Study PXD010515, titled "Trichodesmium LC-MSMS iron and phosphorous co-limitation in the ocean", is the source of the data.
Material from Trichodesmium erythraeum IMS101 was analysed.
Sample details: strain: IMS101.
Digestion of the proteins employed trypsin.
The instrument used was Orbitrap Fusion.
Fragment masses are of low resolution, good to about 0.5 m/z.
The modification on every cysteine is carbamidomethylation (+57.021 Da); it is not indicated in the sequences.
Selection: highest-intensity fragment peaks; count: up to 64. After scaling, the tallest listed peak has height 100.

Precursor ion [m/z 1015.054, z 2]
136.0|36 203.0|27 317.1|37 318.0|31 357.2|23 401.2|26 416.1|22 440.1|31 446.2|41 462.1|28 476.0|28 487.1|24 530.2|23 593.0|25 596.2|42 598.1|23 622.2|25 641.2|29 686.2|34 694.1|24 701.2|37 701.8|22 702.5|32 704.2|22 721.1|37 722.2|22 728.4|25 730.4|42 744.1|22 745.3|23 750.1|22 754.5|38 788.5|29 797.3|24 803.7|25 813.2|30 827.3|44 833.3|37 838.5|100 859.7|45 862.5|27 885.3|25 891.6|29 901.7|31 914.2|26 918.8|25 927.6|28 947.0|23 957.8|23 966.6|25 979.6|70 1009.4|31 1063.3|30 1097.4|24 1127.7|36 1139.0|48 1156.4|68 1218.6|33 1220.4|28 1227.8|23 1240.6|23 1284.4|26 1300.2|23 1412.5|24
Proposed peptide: MANVVTVSPGTGTIGVVALDK - probable, 90%
Modifications: none | Elemental formula: C88H153N23O29S | Share of listed intensity explained: 15% | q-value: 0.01 | Residues whose order the peaks leave open: M1-A2, V5-S8, P9-I14, G15-V17, A18-K21
Labelled peaks: b2 at 203.0, b3 at 317.1, y3-H2O at 357.2, b4 at 416.1, y4 at 446.2, a5 or y10++ at 487.1, b6-H2O at 598.1, y7 at 701.2, y19++ at 914.2, b12-NH3 at 1097.4, y13 at 1227.8